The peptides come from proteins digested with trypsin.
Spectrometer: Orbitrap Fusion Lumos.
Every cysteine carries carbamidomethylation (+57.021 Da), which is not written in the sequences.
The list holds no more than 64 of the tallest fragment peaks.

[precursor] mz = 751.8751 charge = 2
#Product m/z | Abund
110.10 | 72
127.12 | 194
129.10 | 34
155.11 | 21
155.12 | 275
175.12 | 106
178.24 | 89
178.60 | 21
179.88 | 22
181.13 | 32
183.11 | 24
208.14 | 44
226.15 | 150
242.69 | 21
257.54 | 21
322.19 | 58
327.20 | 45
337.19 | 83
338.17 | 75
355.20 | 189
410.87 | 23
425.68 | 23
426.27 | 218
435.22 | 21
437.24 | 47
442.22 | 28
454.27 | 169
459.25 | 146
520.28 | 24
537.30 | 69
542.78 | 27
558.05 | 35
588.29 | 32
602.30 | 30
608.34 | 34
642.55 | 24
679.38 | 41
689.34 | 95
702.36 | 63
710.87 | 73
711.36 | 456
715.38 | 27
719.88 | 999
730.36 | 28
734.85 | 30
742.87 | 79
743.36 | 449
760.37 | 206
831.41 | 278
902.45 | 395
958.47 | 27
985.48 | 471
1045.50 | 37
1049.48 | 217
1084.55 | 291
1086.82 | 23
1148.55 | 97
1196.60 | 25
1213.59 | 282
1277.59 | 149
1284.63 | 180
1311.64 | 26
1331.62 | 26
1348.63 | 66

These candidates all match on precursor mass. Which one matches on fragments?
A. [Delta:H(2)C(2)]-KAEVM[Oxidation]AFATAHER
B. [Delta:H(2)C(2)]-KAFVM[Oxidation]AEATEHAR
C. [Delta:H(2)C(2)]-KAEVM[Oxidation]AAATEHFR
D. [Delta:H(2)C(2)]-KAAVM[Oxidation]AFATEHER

C. How many b and y ions match? 11 for A, 5 for B, 16 for C and 5 for D.

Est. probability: 90%
Annotation: 127.12 (a1), 155.12 (b1), 175.12 (y1), 208.14 (b2-H2O), 226.15 (b2), 322.19 (y2), 327.20 (a3), 337.19 (b3-H2O), 338.17 (b3-NH3), 355.20 (b3), 426.27 (a4), 437.24 (b4-NH3), 442.22 (y3-NH3), 454.27 (b4), 459.25 (y3), 537.30 (b5-CH4SO), 588.29 (y4), 608.34 (b6-CH4SO), 679.38 (b7-CH4SO), 689.34 (y5), 719.88 (parent-CH4SO++), 742.87 (parent-H2O++), 760.37 (y6), 831.41 (y7), 902.45 (y8), 985.48 (y9-CH4SO), 1049.48 (y9), 1084.55 (y10-CH4SO), 1148.55 (y10), 1213.59 (y11-CH4SO), 1277.59 (y11), 1284.63 (y12-CH4SO), 1348.63 (y12)